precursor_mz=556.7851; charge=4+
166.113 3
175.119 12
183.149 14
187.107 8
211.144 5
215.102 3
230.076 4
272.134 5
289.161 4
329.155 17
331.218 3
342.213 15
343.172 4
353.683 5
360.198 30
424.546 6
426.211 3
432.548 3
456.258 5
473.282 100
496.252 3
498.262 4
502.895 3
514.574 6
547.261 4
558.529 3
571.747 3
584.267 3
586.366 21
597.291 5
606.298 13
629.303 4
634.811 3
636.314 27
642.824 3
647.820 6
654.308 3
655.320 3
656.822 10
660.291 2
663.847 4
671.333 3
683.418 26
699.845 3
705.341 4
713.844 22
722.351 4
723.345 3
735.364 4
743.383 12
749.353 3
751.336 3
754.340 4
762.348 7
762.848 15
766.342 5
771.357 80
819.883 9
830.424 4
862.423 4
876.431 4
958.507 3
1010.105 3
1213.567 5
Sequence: GRDWRPVQDTTNDPIIANR [0.99]
Modifications: none; Theoretical neutral mass: 2223.1145 Da; Precursor mass error: -1.4 ppm; Explained intensity: 74%; Bond coverage: 12 of 18; Residues whose order the peaks leave open: G1-D3, W4-R5, P6-Q8, D9-T10
What each peak is:
473.282  y4
771.357  b13++
360.198  y3
683.418  y6
713.844  b12++
586.366  y5
329.155  b3
342.213  y6++
762.848  b13-NH3++
183.149  int PI-CO
606.298  b10++
175.119  y1
656.822  b11++
819.883  b14++
762.348  b13-H2O++
647.820  b11-H2O++
514.574  b13+++
456.258  y4-NH3
597.291  b10-H2O++
272.134  y2-NH3
211.144  int PI
876.431  b15++
547.261  b9-NH3++
289.161  y2
230.076  int ND
343.172  y3-NH3
498.262  b8++
654.308  b5-NH3
671.333  b5

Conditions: Sample origin: Caulobacter vibrioides NA1000. Cells lysed by pressure disruption, TCA/acetone protein precipitation, Lys-C/trypsin digestion, SCX fractionation, Fe-IMAC phosphopeptide enrichment; nano-LC C18 reversed phase, Q Exactive data-dependent MS/MS, positive mode. Sample details: strain: NA1000; material: cells; genotype: wild type; time: exponential phase; medium: PYE; extract: SCX fraction, IMAC phosphopeptide enrichment. The digestion used trypsin. Instrument: Q Exactive, HCD.